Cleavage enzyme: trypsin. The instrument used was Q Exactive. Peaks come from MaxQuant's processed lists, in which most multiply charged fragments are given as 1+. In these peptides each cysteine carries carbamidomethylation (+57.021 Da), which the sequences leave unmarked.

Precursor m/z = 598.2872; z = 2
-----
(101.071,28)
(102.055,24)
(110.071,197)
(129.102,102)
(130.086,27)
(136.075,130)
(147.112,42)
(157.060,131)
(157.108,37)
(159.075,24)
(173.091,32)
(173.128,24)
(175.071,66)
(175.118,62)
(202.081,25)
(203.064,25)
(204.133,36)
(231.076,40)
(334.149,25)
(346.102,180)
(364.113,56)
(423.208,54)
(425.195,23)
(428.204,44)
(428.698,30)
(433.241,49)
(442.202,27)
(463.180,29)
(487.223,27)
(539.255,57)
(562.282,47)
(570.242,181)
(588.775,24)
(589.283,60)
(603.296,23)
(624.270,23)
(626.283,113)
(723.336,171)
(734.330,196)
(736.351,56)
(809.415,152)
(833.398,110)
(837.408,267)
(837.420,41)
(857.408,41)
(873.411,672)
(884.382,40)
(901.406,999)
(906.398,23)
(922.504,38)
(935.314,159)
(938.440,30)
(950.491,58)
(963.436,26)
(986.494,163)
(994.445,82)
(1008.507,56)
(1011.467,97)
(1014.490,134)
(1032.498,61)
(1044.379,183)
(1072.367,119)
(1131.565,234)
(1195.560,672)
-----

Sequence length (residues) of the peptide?
Its length is 9 residues.

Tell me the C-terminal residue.
Tyrosine, Y.

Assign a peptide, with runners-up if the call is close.
RHEM(ox)PPHIY
Estimated probability: 95%

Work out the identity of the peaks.
imm E at 102.055, imm H at 110.071, imm Y at 136.075, b(5)^2 at 334.149, b(3) at 423.208, b(7)-18^2 at 442.202, b(4) at 570.242, precursor-18^2 at 589.283, b(5)-64 at 603.296, b(7)-64 at 837.408, a(7) at 873.411, b(7)-17 at 884.382, b(7) at 901.406, b(8)-64 at 950.491, a(8) at 986.494, b(8) at 1014.490, precursor at 1195.560

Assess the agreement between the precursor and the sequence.
Taking 598.2875 as the calculated m/z, the error equals -0.5 ppm.

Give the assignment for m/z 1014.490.
The ion b(8) accounts for m/z 1014.490: the first 8 residues (RHEMPPHI), charge 1+.

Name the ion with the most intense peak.
It is b(7) at m/z 901.406: the first 7 residues (RHEMPPH), charge 1+.

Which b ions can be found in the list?
b3, b4, b5, b7 and b8.